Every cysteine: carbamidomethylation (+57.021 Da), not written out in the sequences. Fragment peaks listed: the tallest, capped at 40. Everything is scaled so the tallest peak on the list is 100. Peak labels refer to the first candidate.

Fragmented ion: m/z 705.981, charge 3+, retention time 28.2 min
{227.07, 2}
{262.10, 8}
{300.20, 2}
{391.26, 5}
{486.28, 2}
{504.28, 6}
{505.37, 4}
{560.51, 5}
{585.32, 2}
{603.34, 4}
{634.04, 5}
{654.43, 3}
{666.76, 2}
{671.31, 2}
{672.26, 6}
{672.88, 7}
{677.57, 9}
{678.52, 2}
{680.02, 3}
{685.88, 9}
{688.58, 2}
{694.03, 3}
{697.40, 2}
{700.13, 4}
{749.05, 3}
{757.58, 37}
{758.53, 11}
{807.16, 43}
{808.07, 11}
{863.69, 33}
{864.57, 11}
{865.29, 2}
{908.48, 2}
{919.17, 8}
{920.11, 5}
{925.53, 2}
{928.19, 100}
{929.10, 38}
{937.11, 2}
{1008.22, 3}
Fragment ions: y7 925.53; y9^2 560.51; y10^2 634.04; y11^2 677.57; y12^2 757.58; y13^2 807.16; y14^2 863.69; y15^2 928.19; y16^2 1008.22; b2 262.10; b3 391.26; b4 504.28; b5 603.34; b15^2 937.11; y15-H2O^2 919.17; b5-H2O 585.32; precursor-H2O^3 700.13
Proposed sequence: TCELVCSFGHYQEFNPK (prob. 99%)
Elemental formula: C93H134N24O29S2
Theoretical neutral mass: 2114.9190 Da
Explained intensity: 67%
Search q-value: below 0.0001
Order not fixed by the main ion series: G9-H10, Y11-N15, P16-K17

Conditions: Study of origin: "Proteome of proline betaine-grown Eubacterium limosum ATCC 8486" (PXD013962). Derived from Eubacterium limosum. Experimental condition: strain: ATCC 8486; material: cells; medium: defined medium with 50 mM proline betaine; treatment: growth substrate proline betaine. Enzymatic digestion was performed using trypsin. MS/MS acquired on Orbitrap Fusion. The fragment scans are low resolution (about ±0.5 m/z).